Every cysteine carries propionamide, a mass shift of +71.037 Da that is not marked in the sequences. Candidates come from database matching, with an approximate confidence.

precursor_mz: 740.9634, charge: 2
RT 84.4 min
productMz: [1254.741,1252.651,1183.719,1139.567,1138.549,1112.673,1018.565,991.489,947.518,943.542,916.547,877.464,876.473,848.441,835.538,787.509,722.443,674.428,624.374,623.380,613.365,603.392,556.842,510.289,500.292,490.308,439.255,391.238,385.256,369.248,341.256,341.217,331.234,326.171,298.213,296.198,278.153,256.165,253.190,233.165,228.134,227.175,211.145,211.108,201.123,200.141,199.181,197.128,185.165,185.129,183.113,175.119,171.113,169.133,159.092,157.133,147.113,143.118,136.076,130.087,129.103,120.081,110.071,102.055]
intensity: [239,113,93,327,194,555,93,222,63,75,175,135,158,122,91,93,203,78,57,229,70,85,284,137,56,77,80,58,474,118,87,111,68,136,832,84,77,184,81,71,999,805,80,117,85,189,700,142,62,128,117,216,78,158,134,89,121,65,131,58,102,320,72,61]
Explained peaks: y1+ (147.11) | y2+ (278.15) | y3+ (391.24) | y4+ (490.31) | y5+ (603.39) | y6+ (674.43) | y7+ (787.51) | y8+ (916.55) | y10+ (1112.67) | y10++ (556.84) | y11+ (1183.72) | y12+ (1254.74) | b2+ (227.18) | b3+ (298.21) | b4+ (369.25) | y1-H2O+ (129.10) | y1-NH3+ (130.09) | a2+ (199.18) | a4+ (341.26) | internal-LAA (256.17) | internal-PVE (326.17) | internal-PVEL (439.26) | internal-PVELA (510.29) | internal-PVELAL (623.38) | immonium E (102.06)
Hits: {"ILAAPVELALVIMK": 0.99}
Modified residues: none; Elemental formula: C70H125N15O17S; Mass error: +1.6 ppm; Intensity explained: 47%; Bond coverage: 11 of 13; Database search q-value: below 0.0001; Organism: Bos taurus; Observed mass: 1479.912 Da; Residues the ladder does not order: P5-V6

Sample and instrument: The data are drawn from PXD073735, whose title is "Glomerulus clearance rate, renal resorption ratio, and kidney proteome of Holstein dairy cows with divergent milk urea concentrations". Organism: Bos taurus. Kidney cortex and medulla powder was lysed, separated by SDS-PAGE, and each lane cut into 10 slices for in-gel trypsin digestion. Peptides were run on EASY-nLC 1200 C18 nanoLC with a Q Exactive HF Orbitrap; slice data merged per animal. Recorded for this sample: strain: German Holstein; material: kidney cortex and medulla; medium: total mixed ration, 15% crude protein. Cleavage enzyme: trypsin. Instrument = Q Exactive HF.